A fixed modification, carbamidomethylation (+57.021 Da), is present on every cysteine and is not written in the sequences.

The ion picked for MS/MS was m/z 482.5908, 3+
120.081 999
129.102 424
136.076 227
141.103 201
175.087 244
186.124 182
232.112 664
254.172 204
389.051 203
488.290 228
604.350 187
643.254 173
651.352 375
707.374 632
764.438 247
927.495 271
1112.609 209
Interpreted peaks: 488.290 y4; 651.352 y5; 764.438 y6; 927.495 y7; 1112.609 y9; 186.124 int(GK); 120.081 imm. F; 136.076 imm. Y
Interpretation: FWGKYLYEIAR [99%]
Mods: none
Formula: C72H100N16O16
Calculated monoisotopic mass: 1444.7503 Da
Error: +0.2 ppm
Explained intensity: 48%
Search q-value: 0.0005
Source protein: Albumin (ALB, P02769)
Protein positions: 157-167
Organism: Bos taurus
Residues whose order the peaks leave open: F1-W2, G3-K4, E8-R11

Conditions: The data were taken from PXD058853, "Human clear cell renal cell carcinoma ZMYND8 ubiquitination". The origin of the sample is Homo sapiens. The study asks how the ubiquitin ligase adaptor SPOP modifies ZMYND8 in clear cell renal cell carcinoma and drives mTOR inhibitor resistance. For this dataset, tagged ZMYND8 was co-expressed with ubiquitin and SPOP in 293T cells and immunopurified (anti-HA or anti-Flag) to map ubiquitination sites. For digestion, trypsin was used. Instrument for these spectra: LTQ Orbitrap Elite. The software merged each recognised isotope cluster into one peak at charge 1.